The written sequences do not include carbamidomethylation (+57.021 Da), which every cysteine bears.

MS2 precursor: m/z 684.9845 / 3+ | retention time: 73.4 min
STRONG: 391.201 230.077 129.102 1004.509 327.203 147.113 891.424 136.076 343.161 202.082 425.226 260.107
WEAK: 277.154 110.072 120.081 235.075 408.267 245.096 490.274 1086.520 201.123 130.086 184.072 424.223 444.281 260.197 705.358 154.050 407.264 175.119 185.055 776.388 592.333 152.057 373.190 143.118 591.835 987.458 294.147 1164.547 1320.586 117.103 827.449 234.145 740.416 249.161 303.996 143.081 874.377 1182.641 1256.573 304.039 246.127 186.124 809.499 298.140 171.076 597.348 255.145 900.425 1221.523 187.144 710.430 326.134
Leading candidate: NDISM(+15.99)SGDYSNLHIVPM(+15.99)K, 0.90
Mods: oxidation on M5 and oxidation on M17
Mass error: +1.2 ppm
Share of listed intensity explained: 43%
Cleavages seen: 7 of 17
Measured neutral mass: 2051.932 Da
Order taken from the database: N1-D2, S4-L12, H13-I14
Identified fragments:
110.072,immonium H
129.102,y1-18
130.086,y1-17
136.076,immonium Y
147.113,y1
202.082,a2
230.077,b2
294.147,y2
326.134,b3-17
327.203,y3-64
343.161,b3
373.190,y3-18
391.201,y3
490.274,y4
740.416,y6

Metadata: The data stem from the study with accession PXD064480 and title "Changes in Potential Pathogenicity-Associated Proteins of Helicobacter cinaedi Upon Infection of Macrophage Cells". The biological source of the sample is Helicobacter cinaedi CCUG 18818 = ATCC BAA-847. Sample details: strain: ATCC BAA-847. The proteins had been digested by trypsin. The instrument was Q Exactive HF.